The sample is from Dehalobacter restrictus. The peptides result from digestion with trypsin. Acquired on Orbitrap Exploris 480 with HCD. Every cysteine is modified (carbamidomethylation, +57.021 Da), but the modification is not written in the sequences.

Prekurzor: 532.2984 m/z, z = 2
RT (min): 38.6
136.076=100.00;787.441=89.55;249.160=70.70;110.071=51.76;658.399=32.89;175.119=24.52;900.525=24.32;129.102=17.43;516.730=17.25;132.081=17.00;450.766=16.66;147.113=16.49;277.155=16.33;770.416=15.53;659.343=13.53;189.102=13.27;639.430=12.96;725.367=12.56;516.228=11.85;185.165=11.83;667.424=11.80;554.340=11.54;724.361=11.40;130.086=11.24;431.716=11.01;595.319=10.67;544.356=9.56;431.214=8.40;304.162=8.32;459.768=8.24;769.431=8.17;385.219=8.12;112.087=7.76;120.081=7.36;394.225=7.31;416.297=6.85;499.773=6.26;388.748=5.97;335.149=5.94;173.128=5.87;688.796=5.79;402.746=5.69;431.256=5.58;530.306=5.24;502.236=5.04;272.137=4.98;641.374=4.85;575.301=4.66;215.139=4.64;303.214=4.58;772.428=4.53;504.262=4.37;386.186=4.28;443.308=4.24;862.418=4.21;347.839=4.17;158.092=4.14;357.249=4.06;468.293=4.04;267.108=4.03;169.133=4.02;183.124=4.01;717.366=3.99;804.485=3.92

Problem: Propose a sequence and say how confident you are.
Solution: {"YLENQLRK": "99%"}

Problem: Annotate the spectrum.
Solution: 147.113 [y1], 303.214 [y2], 416.297 [y3], 544.356 [y4], 658.399 [y5], 787.441 [y6], 394.225 [y6^2], 900.525 [y7], 450.766 [y7^2], 277.155 [b2], 129.102 [y1-H2O], 130.086 [y1-NH3], 641.374 [y5-NH3], 769.431 [y6-H2O], 770.416 [y6-NH3], 385.219 [y6-H2O^2], 249.160 [a2], 112.087 [imm R-NH3], 136.076 [imm Y]